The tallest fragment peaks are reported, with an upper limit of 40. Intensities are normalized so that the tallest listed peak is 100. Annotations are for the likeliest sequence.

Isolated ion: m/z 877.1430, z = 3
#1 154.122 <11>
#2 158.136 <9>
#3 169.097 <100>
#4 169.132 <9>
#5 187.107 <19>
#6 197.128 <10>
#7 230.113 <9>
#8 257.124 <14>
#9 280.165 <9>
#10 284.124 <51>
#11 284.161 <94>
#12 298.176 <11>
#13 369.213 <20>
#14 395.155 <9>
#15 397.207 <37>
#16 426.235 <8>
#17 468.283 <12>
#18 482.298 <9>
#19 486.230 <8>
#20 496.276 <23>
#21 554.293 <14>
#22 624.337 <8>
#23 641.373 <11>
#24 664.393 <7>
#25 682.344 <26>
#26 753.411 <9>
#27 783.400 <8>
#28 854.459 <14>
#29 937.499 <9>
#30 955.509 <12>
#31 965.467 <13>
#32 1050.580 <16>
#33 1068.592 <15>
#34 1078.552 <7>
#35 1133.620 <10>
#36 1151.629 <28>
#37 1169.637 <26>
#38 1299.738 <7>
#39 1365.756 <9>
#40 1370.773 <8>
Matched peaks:
| m/z | ion |
|---|---|
| 187.107 | y2 +AP |
| 284.161 | y3 +P |
| 369.213 | b4 |
| 482.298 | b5 +L |
| 854.459 | b9 |
| 955.509 | b10 +T |
| 1068.592 | b11 +L |
| 1169.637 | b12 +T |
| 1365.756 | b14 +PV |
| 169.097 | y2-H2O |
| 937.499 | b10-H2O |
| 1050.580 | b11-H2O |
| 1151.629 | b12-H2O |
| 280.165 | TPV-H2O internal |
| 284.124 | PAD internal |
| 298.176 | TPV internal |
| 397.207 | PADL internal |
| 426.235 | PVTQ internal |
| 468.283 | PGLLS internal |
| 486.230 | TQQQ internal |
| 496.276 | PADLV internal |
| 554.293 | PVTQQ internal |
Peptide candidates: {"TPGLLSLGDTLTPVTQQQPADLVPAP": "90%"}
Molecular formula: C117H193N29O39; Calculated mass: 2628.4010 Da; Matched intensity: 75%; Source protein: MOSC domain-containing protein (ARC, F8UWQ7); Residues: 304-329; Protein's organism: Chlamydomonas reinhardtii; Precursor neutral mass: 2628.407 Da

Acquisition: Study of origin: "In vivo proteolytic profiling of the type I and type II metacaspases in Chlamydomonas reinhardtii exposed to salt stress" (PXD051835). Material from Chlamydomonas reinhardtii was analysed. Sample conditions: material: cells; extract: N-terminal peptides enriched by strong cation exchange; mix: wild type (light label) and metacaspase mutant (heavy label). Proteolysis was carried out with trypsin. Note that the data were acquired on Q Exactive HF with HCD fragmentation.